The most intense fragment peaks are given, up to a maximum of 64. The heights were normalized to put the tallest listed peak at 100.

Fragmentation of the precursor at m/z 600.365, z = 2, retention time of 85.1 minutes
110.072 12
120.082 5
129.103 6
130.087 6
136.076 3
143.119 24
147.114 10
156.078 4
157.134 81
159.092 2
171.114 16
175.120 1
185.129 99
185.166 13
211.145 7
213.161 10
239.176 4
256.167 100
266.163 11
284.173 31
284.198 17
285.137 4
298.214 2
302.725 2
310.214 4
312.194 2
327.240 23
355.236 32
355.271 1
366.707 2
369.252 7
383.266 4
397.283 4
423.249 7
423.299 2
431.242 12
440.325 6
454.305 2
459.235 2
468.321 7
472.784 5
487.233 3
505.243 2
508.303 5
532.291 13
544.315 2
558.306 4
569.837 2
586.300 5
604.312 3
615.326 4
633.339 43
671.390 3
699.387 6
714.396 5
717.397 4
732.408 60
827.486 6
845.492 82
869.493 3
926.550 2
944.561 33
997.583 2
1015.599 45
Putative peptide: ALAVLVTTFHK (confidence 99%)
PTMs: none
Cleavages seen: 9 of 10
From protein: Protein S100-A2 (S100A2, P29034)
Protein positions: 9-19
Organism: Homo sapiens
Explained peaks: 147.114 = y1; 284.173 = y2; 431.242 = y3; 532.291 = y4; 633.339 = y5; 732.408 = y6; 366.707 = y6^2; 845.492 = y7; 423.249 = y7^2; 944.561 = y8; 472.784 = y8^2; 1015.599 = y9; 508.303 = y9^2; 185.129 = b2; 256.167 = b3; 355.236 = b4; 468.321 = b5; 129.103 = y1-H2O; 130.087 = y1-NH3; 266.163 = y2-H2O; 615.326 = y5-H2O; 714.396 = y6-H2O; 827.486 = y7-H2O; 926.550 = y8-H2O; 997.583 = y9-H2O; 157.134 = a2; 327.240 = a4; 440.325 = a5; 143.119 = internal AV-CO; 171.114 = internal AV; 185.166 = internal VL-CO; 213.161 = internal VL; 284.198 = internal LAV; 285.137 = internal FH; 383.266 = internal AVLV; 397.283 = internal LAVL; 487.233 = internal TTFH; 110.072 = imm(H); 120.082 = imm(F)

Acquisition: The sample was prepared from Homo sapiens. Recorded for this sample: material: saliva; clinical group: healthy; fraction: 7. Spectra were acquired by HCD fragmentation.